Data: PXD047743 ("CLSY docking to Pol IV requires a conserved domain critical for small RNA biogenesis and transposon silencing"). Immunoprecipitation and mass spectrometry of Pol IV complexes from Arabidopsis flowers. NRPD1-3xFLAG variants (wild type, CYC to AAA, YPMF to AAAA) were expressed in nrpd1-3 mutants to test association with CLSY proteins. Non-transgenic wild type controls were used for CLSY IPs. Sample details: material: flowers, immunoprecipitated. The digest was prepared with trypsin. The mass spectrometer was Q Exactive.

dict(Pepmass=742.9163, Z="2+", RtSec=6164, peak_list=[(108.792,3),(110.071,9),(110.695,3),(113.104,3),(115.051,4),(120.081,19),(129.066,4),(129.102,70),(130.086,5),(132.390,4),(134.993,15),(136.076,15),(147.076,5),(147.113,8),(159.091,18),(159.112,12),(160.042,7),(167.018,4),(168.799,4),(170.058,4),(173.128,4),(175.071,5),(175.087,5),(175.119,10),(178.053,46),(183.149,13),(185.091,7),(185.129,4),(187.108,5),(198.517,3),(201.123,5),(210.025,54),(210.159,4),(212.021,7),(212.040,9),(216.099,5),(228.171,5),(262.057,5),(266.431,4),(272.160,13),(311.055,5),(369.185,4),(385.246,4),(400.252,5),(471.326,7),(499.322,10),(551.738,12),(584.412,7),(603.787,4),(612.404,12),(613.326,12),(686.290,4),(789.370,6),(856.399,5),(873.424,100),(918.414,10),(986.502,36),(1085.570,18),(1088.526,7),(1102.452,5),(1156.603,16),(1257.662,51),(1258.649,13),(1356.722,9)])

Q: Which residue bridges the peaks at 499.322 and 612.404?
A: A residue mass of 113.084, that of leucine or isoleucine (L/I), matches the observed gap of 113.082.

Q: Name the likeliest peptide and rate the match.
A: KVTAVIPYFGYAR
Conf.: 0.99
Other contenders: none

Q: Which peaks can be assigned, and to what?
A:
m/z 873.424: y7
m/z 1257.662: y11
m/z 986.502: y8
m/z 120.081: F immonium
m/z 1085.570: y9
m/z 1156.603: y10
m/z 136.076: Y immonium
m/z 272.160: int(VTA)
m/z 612.404: b6
m/z 175.119: y1
m/z 499.322: b5
m/z 1356.722: y12
m/z 584.412: a6
m/z 471.326: a5
m/z 400.252: b4
m/z 228.171: b2
m/z 856.399: y7-17
m/z 210.159: b2-18